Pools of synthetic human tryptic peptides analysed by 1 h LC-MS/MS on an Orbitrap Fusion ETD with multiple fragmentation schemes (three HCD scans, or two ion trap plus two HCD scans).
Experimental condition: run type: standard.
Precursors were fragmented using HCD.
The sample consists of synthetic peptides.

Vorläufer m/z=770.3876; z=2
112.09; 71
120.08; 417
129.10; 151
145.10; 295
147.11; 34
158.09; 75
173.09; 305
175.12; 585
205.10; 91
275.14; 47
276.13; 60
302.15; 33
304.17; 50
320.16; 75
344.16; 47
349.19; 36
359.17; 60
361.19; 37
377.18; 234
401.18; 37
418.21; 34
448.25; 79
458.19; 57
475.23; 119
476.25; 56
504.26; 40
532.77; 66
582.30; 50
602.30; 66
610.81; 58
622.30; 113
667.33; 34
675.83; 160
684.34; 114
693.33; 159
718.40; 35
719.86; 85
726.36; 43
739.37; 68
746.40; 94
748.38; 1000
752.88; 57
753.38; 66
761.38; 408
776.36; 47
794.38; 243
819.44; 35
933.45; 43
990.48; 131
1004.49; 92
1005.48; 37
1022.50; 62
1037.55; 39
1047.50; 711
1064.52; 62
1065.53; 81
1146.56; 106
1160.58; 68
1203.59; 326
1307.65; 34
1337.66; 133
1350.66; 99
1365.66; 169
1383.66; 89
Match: TAFGVGGRTAFGGGER [99%]
Molecular formula: C66H102N22O21 | Monoisotopic mass: 1538.7590 Da | Precursor error: +1.1 ppm | Precursor neutral mass: 1538.761 Da | Order not fixed by the main ion series: G7-R8
Peak annotations:
- immonium R-17, 112.09
- immonium F, 120.08
- a2, 145.10
- y1-17, 158.09
- b2, 173.09
- y1, 175.12
- internal-FG, 205.10
- internal-AFG, 276.13
- b3-18, 302.15
- y2, 304.17
- b3, 320.16
- y3-17, 344.16
- a4, 349.19
- b4-18, 359.17
- y3, 361.19
- b4, 377.18
- y4-17, 401.18
- y4, 418.21
- a5, 448.25
- y5, 475.23
- b5, 476.25
- y10^2, 504.26
- y11^2, 532.77
- y12^2, 582.30
- y13-17^2, 602.30
- y13^2, 610.81
- y6, 622.30
- y14-17^2, 675.83
- y14^2, 684.34
- y7, 693.33
- a8, 718.40
- y15^2, 719.86
- b8, 746.40
- p-18^2, 761.38
- y8-18, 776.36
- y8, 794.38
- y9-17, 933.45
- y10-17, 990.48
- y11-17, 1047.50
- y11, 1064.52
- y12-17, 1146.56
- y13-17, 1203.59
- a15, 1337.66
- y14-17, 1350.66
- b15, 1365.66